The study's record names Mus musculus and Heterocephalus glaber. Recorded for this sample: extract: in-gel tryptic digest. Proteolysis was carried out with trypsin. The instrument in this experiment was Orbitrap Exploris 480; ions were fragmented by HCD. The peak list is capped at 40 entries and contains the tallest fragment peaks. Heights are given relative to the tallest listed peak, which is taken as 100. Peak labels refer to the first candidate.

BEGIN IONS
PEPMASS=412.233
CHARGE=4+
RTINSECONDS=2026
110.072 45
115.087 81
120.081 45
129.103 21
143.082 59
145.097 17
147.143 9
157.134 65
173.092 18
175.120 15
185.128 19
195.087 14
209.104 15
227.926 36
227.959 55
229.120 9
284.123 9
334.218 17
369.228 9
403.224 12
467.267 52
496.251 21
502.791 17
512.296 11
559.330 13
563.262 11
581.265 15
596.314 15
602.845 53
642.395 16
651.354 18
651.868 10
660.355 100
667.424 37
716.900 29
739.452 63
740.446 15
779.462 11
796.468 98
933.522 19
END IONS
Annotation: H immonium = 110.072; a2 = 115.087; y1-H2O = 129.103; b2 = 143.082; int AL-CO = 157.134; int AL = 185.128; int HG = 195.087; int AH = 209.104; int LD = 229.120; y8^2 = 467.267; y9^2 = 502.791; y10^2 = 559.330; y11^2 = 602.845; y5 = 642.395; y12-H2O^2 = 651.354; y12^2 = 660.355; y13^2 = 716.900; y6 = 739.452; y7 = 796.468; y8 = 933.522
Top hit: AAALDSLAHGPPLREK
Certainty: 0.99
Mods: none
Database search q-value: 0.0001